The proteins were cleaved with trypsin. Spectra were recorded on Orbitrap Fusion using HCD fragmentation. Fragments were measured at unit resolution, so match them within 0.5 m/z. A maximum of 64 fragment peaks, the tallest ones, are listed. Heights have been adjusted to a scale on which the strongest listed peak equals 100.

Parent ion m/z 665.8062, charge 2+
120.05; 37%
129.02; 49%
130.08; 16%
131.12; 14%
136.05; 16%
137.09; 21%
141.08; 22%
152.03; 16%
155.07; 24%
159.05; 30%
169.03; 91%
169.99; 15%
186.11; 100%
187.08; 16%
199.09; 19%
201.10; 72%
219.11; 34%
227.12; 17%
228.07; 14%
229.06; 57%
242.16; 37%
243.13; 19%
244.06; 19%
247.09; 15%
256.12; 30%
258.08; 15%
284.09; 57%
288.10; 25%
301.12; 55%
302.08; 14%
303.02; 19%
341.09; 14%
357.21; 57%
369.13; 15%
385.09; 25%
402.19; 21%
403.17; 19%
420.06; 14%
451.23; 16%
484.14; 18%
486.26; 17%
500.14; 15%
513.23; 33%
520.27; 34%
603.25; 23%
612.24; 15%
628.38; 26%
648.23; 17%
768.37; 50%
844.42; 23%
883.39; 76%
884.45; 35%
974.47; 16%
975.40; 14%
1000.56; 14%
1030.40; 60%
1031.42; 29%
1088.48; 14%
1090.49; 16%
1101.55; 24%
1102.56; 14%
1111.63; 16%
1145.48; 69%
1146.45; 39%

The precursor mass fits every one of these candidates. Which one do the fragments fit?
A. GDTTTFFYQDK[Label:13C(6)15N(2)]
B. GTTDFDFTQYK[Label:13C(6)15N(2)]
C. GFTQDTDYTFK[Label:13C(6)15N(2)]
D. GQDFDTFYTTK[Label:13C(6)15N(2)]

Best fit: D

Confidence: secure
Peak identities:
  120.05 Imm-F
  136.05 Imm-Y
  137.09 y1-H2O+
  155.07 y1+
  169.03 b2-NH3+
  186.11 b2+
  256.12 y2+
  284.09 b3-NH3+
  301.12 b3+
  357.21 y3+
  420.06 a4+
  520.27 y4+
  768.37 y6+
  883.39 y7+
  884.45 y7+ 13C
  974.47 b8+
  1030.40 y8+
  1031.42 y8+ 13C
  1145.48 y9+
  1146.45 y9+ 13C